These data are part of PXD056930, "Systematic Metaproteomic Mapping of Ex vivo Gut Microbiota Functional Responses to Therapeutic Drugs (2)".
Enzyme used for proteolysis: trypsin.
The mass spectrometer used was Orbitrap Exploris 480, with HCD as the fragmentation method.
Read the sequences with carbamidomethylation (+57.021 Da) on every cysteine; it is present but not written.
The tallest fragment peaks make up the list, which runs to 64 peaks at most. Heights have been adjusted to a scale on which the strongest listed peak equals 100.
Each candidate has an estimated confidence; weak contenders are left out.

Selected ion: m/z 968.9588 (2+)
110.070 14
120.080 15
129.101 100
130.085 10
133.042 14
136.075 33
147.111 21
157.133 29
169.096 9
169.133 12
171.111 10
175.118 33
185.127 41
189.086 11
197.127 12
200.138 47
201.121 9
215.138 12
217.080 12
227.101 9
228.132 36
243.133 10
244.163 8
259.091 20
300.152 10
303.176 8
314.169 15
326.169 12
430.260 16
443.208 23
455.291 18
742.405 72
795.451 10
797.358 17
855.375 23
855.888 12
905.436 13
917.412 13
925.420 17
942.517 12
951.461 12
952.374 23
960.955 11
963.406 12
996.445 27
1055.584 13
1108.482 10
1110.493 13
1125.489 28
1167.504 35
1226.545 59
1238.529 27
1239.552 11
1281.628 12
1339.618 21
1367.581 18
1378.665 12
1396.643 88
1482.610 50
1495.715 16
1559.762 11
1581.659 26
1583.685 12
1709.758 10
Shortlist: {"NIKVDEAGFEAAMEEQR": "very high"}
Mods: none; Formula: C81H129N23O30S; Calculated mass: 1935.8996 Da; Precursor error: +1.8 ppm; Matched intensity: 27%; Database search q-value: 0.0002; Neutral mass: 1935.903 Da; Order not fixed by the main ion series: N1-I2, E10-E15
Peak assignments: 175.118 [y1], 303.176 [y2], 963.406 [y8], 1110.493 [y9], 1167.504 [y10], 1238.529 [y11], 1367.581 [y12], 1482.610 [y13], 1581.659 [y14], 1709.758 [y15], 855.375 [y15++], 228.132 [b2], 455.291 [b4], 200.138 [a2], 120.080 [imm F]